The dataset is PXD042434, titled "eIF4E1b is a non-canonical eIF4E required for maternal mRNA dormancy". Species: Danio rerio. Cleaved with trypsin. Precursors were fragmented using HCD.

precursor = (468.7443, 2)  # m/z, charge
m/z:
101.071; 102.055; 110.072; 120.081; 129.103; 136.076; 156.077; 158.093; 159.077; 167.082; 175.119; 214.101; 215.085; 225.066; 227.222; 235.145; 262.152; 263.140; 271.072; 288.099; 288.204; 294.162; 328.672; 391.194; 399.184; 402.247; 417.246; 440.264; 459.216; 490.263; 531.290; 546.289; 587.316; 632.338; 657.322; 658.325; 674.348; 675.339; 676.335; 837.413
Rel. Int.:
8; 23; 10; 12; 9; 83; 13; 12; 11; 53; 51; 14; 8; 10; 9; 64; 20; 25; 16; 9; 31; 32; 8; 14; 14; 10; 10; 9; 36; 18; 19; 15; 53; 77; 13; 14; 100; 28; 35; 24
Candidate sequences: {"VYSPVESR": 0.99}
Mods: none; Molecular formula: C41H65N11O14; Monoisotopic mass: 935.4712 Da; Precursor error: +3.0 ppm; Bond coverage: 7 of 7; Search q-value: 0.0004; Organism: Danio rerio; Specificity: one end was not made by the enzyme
Explained peaks:
- 175.12: y1
- 262.15: y2
- 391.19: y3
- 490.26: y4
- 587.32: y5
- 294.16: y5++
- 674.35: y6
- 837.41: y7
- 263.14: b2
- 546.29: b5
- 675.34: b6
- 158.09: y1-NH3
- 328.67: y6-H2O++
- 657.32: b6-H2O
- 235.15: a2
- 102.06: Imm-E
- 136.08: Imm-Y